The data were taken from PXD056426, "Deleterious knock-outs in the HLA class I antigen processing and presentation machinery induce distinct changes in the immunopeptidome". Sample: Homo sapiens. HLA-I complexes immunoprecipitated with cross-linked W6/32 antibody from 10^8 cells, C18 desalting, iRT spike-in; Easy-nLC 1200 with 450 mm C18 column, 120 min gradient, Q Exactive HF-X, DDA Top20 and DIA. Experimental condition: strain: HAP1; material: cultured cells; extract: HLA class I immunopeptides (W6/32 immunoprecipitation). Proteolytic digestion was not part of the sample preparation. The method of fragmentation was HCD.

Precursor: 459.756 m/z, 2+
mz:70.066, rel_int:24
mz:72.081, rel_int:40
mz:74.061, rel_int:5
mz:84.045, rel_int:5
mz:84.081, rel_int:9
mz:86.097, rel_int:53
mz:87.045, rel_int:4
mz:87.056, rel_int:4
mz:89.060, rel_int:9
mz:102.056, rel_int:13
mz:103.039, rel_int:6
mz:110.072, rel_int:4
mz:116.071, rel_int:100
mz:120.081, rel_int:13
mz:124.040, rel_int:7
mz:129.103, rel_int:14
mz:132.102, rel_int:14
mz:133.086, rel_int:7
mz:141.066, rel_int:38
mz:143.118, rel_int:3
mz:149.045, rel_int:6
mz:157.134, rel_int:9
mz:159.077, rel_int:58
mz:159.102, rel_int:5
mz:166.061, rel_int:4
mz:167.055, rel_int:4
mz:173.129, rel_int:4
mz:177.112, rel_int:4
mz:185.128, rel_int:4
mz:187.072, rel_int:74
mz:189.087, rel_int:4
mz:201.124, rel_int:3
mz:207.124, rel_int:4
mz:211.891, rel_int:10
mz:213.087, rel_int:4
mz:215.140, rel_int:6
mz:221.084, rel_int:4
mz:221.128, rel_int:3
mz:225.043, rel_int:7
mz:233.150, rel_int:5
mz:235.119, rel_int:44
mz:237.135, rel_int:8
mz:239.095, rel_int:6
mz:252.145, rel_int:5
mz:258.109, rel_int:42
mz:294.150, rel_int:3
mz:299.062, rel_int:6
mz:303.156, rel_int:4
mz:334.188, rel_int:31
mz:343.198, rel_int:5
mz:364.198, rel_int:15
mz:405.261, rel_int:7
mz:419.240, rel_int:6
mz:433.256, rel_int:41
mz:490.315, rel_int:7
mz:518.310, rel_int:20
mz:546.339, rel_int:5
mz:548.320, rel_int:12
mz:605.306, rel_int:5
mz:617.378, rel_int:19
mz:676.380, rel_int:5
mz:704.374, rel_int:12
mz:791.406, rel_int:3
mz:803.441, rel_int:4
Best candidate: GEALPHVVP (0.99)
Share of listed intensity explained: 67%
Bond coverage: 6 of 8
Source protein: Dynein axonemal assembly factor 5 (DNAAF5, Q86Y56)
Taxon: Homo sapiens
Neutral mass: 917.497 Da
Order not fixed by the main ion series: G1-E2, P5-H6
Ions assigned: 116.071 is y1 | 215.140 is y2 | 548.320 is y5 | 187.072 is b2 | 258.109 is b3 | 605.306 is b6 | 303.156 is b6++ | 704.374 is b7 | 803.441 is b8 | 433.256 is y4-H2O | 294.150 is b6-H2O++ | 159.077 is a2 | 676.380 is a7 | 157.134 is int(AL-CO) | 185.128 is int(AL) | 207.124 is int(PH-CO) | 235.119 is int(PH) | 237.135 is int(HV) | 334.188 is int(PHV) | 419.240 is int(ALPH) | 70.066 is Imm-P | 72.081 is Imm-V | 84.045 is Imm-E-H2O | 86.097 is Imm-L/I | 102.056 is Imm-E | 110.072 is Imm-H